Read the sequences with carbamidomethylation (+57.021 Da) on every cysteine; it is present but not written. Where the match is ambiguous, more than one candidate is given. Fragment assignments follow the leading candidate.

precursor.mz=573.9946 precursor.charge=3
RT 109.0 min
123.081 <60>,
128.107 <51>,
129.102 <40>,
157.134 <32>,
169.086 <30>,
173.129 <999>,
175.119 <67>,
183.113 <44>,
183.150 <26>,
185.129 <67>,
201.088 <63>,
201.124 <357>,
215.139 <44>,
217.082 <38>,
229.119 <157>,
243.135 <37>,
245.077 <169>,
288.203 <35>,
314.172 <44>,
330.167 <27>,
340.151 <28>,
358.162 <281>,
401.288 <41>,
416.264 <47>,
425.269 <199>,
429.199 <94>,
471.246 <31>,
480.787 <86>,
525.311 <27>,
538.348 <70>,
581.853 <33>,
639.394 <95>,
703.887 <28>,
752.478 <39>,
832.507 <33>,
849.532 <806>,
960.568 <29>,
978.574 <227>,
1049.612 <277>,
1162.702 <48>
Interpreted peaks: 175.119 y1, 288.203 y2, 401.288 y3, 538.348 y4, 639.394 y5, 752.478 y6, 849.532 y7, 425.269 y7 2+, 978.574 y8, 1049.612 y9, 525.311 y9 2+, 1162.702 y10, 581.853 y10 2+, 703.887 y12 2+, 201.124 b2, 832.507 y7-NH3, 416.264 y7-H2O 2+, 960.568 y8-H2O, 480.787 y8-H2O 2+, 183.113 b2-H2O, 173.129 a2, 157.134 int. LA-CO, 185.129 int. LA, 201.088 int. AE, 215.139 int. LT, 217.082 int. DE-CO, 229.119 int. LD, 243.135 int. EL, 245.077 int. DE, 314.172 int. ELA, 340.151 int. LDE-H2O, 358.162 int. LDE, 429.199 int. DELA, 471.246 int. LDEL
Possible identities:
1. TVLDELAEPLTHLIR	almost certain, 99%
PTMs: none; Calculated mass: 1718.9567 Da; Precursor mass error: +3.1 ppm; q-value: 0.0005; Measured neutral mass: 1718.962 Da

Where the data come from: Biological source: Methanococcus maripaludis. Sample details: strain: JJ (DSM 2067); genome: CP026606; material: cells; medium: McSe medium. Cleavage enzyme: trypsin. Data were collected with HCD fragmentation on Q Exactive.